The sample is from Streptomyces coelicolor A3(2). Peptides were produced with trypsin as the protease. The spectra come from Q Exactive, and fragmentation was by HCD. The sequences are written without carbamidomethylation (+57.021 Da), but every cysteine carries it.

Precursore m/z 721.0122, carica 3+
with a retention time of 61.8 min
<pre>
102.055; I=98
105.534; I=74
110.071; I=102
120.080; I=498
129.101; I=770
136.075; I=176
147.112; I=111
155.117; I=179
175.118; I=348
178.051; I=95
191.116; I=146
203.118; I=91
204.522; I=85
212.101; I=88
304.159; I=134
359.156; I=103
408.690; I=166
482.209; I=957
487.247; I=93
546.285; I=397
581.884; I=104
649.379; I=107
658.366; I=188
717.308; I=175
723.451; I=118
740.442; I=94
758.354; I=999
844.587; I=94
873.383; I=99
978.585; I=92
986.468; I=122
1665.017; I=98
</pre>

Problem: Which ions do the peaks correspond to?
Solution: 175.118 = y1, 304.159 = y2, 546.285 = y4, 758.354 = y6, 873.383 = y7, 986.468 = y8, 717.308 = b5, 359.156 = b5++, 408.690 = b6++, 482.209 = b7++, 102.055 = imm E, 110.071 = imm H, 136.075 = imm Y

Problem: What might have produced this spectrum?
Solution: MRHYEVM[+15.9949]VILDPDLEER (confidence 0.99)

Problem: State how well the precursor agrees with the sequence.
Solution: Theory gives m/z 721.0187; the error is then -9.1 ppm.

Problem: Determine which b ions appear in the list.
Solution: b5, b6 and b7.

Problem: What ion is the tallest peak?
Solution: The peak at m/z 758.354 belongs to y6, i.e. the last 6 residues (PDLEER), charge 1+.

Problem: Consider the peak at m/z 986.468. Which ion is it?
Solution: The peak at m/z 986.468 is assigned to y8, which represents the last 8 residues (LDPDLEER), charge 1+.